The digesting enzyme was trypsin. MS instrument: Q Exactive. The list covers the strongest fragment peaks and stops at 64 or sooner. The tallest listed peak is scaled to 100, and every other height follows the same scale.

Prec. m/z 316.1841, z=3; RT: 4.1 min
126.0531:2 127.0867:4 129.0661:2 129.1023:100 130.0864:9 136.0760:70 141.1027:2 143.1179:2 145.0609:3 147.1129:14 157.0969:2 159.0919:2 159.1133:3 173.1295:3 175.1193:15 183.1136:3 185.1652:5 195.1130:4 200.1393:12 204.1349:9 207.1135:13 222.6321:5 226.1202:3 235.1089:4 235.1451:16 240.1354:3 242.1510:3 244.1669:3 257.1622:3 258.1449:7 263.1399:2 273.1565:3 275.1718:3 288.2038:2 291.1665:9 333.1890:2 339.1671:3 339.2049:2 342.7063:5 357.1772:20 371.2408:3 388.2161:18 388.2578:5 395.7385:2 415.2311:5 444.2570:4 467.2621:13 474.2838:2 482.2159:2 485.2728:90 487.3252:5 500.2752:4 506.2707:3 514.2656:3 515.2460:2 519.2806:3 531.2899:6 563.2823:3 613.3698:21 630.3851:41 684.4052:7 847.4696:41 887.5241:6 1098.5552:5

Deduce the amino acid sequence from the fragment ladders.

The precursor has m/z 316.1841 and charge 3+, which gives a neutral mass of 945.530 Da.

y ions read from the C-terminal end; the starting point is water plus a proton (19.018):
y1 147.1129: +128.0951 = K
y2 204.1349: +57.0220 = G
y3 291.1665: +87.0316 = S
y4 388.2161: +97.0496 = P
y5 485.2728: +97.0567 = P
y6 613.3698: +128.0970 = K
y7 684.4052: +71.0354 = A
y8 847.4696: +163.0644 = Y
Mass difference, last y ion to MH+: 99.07 = V

Sequence matched: VYAKPPSGK (theoretical mass 945.528 Da).

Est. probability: 99%
Fragment assignments:
147.1129: y1+
204.1349: y2+
291.1665: y3+
388.2161: y4+
485.2728: y5+
613.3698: y6+
684.4052: y7+
342.7063: y7++
847.4696: y8+
263.1399: b2+
129.1023: y1-H2O+
130.0864: y1-NH3+
273.1565: y3-H2O+
467.2621: y5-H2O+
415.2311: y8-H2O++
444.2570: b4-H2O+
222.6321: b4-H2O++
235.1451: a2+
145.0609: SG internal
195.1130: PP internal
200.1393: AK internal
207.1135: YA-CO internal
235.1089: YA internal
339.1671: PPSG internal
136.0760: imm. Y